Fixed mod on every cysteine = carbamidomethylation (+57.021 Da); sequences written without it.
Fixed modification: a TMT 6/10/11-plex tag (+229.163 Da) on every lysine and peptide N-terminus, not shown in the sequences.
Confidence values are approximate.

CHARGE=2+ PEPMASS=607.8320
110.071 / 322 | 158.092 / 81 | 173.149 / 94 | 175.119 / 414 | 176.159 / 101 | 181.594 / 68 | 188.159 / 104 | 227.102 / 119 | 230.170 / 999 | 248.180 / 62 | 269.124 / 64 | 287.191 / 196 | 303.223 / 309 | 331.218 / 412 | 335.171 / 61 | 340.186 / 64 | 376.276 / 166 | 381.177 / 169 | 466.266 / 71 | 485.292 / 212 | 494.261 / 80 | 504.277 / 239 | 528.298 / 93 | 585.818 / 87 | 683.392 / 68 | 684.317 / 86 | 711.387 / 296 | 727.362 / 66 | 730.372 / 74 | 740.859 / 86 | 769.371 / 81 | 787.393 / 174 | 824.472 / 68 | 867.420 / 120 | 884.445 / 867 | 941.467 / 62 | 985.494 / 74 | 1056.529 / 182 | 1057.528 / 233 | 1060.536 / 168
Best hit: TPGPELSER
Estimated confidence: 99%
Mods: only the fixed ones
Elemental formula: C49[13C]4H88N13[15N]O18
Precursor error: -0.9 ppm
Explained intensity: 65%
Cleavages seen: 6 of 8
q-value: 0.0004
Peak identities: 158.092 is y1-NH3, 175.119 is y1, 227.102 is internal PE, 230.170 is cleaved tag, 303.223 is a1, 331.218 is b1, 340.186 is internal PEL, 381.177 is internal PGPE, 485.292 is b3, 494.261 is internal PGPEL, 504.277 is y4, 683.392 is a5, 711.387 is b5, 730.372 is y6, 787.393 is y7, 824.472 is b6, 867.420 is y8-NH3, 884.445 is y8

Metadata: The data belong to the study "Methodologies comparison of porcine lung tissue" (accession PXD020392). The sample derives from Sus scrofa domesticus. Recorded for this sample: material: lung tissue; tmt mix: control and hydrogen sulfide inhalation lung samples; fraction: fraction 4. Enzyme: trypsin. The fragmentation method was HCD, and the measurements were made on Orbitrap Fusion Lumos.